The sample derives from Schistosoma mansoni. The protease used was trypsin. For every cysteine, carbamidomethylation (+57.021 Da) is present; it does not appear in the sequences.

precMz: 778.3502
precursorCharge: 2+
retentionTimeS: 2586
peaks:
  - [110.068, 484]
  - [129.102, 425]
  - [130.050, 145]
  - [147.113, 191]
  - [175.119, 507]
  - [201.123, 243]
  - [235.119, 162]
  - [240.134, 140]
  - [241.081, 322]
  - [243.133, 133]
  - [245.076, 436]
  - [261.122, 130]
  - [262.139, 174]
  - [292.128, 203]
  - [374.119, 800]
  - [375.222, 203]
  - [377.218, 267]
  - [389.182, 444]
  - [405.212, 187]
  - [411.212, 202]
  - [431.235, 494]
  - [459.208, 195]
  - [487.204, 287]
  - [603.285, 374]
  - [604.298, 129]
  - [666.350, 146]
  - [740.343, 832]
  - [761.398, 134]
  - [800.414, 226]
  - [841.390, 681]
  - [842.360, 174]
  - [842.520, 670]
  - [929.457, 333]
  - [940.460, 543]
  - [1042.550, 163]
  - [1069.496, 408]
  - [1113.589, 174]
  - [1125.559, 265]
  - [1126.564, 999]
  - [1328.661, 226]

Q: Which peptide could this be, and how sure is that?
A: {"[Acetyl]-SEDIEVTHGDQQR": 0.99}

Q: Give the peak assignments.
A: 130.05 b1 | 175.12 y1 | 201.12 int. VT | 241.08 b2-H2O | 243.13 int. IE | 245.08 int. ED | 374.12 b3 | 431.24 y3 | 459.21 a4 | 487.20 b4 | 603.29 y5 | 740.34 y6 | 841.39 y7 | 940.46 y8 | 1069.50 y9